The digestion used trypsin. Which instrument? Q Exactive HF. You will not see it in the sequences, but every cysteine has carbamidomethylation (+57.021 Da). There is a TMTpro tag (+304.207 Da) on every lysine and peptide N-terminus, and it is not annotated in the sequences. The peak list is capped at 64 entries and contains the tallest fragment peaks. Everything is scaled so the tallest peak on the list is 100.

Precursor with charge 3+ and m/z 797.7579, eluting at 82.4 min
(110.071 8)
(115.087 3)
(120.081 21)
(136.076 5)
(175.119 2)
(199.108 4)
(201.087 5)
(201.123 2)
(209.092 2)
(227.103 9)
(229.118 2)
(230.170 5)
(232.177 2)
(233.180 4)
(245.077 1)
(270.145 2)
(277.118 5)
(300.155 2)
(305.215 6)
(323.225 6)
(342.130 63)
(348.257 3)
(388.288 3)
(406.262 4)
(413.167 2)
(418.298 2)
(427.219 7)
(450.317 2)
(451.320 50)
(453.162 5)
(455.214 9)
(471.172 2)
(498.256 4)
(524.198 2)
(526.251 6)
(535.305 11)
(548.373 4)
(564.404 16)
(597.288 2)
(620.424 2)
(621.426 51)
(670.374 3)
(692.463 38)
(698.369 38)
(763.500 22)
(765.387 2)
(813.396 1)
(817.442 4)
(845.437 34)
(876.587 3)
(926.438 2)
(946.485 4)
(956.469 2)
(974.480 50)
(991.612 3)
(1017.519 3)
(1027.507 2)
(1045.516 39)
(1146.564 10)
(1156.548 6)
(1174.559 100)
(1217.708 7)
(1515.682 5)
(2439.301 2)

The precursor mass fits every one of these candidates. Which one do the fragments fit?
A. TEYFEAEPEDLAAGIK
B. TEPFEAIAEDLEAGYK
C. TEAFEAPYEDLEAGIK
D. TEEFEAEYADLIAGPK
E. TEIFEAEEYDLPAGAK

A, peptide TEYFEAEPEDLAAGIK.

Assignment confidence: very high
Ion assignments: {"F immonium": 120.081, "Y immonium": 136.076, "internal-EP-CO": 199.108, "internal-EA": 201.087, "internal-DL-CO": 201.123, "internal-EP-H2O": 209.092, "internal-EP": 227.103, "internal-DL": 229.118, "internal-ED": 245.077, "internal-FE": 277.118, "internal-DLA": 300.155, "cleaved tag": 305.215, "internal-PED": 342.130, "b1": 406.262, "y1": 451.320, "internal-PEDL": 455.214, "internal-EPED": 471.172, "internal-PEDLA": 526.251, "b2": 535.305, "y2": 564.404, "internal-PEDLAA": 597.288, "y3": 621.426, "a3": 670.374, "y4": 692.463, "b3": 698.369, "y5": 763.500, "a4": 817.442, "b4": 845.437, "y6": 876.587, "a5": 946.485, "b5-H2O": 956.469, "b5": 974.480, "y7": 991.612, "a6": 1017.519, "b6-H2O": 1027.507, "b6": 1045.516, "a7": 1146.564, "b7-H2O": 1156.548, "b7": 1174.559, "y9": 1217.708, "b10": 1515.682}